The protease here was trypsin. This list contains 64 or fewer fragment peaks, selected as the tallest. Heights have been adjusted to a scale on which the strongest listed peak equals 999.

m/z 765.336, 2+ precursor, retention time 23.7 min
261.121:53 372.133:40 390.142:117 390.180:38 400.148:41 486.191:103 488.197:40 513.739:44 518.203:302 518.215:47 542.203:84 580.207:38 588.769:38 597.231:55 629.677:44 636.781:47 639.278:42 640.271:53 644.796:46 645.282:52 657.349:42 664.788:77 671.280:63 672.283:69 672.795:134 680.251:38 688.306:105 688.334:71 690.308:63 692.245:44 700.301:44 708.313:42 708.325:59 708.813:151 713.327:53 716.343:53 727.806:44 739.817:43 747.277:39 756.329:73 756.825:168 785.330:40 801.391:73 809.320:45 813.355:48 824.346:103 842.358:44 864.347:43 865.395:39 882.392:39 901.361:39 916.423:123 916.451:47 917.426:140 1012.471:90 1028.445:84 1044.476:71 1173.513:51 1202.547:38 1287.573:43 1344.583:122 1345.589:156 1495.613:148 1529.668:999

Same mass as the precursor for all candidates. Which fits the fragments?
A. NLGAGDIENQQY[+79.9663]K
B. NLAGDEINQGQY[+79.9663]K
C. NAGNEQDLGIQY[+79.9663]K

NAGNEQDLGIQY[+79.9663]K, option C.

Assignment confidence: confident
Identified fragments: y2-H2O = 372.133, y2 = 390.142, b5 = 486.191, y8-H2O 2+ = 513.739, y3 = 518.203, int(GIQY[+79.9663]) = 542.203, b6-NH3 = 597.231, y5-NH3 = 671.280, y11 2+ = 672.795, y5 = 688.306, y12 2+ = 708.313, precursor-H3PO4 2+ = 716.343, precursor-H2O 2+ = 756.329, precursor-NH3 2+ = 756.825, y6 = 801.391, b8-H2O = 824.346, b8 = 842.358, y7 = 916.423, y7 isotope = 917.426, b10 = 1012.471, y8 = 1044.476, y9 = 1173.513, y10 = 1287.573, y11 = 1344.583, y11 isotope = 1345.589, precursor = 1529.668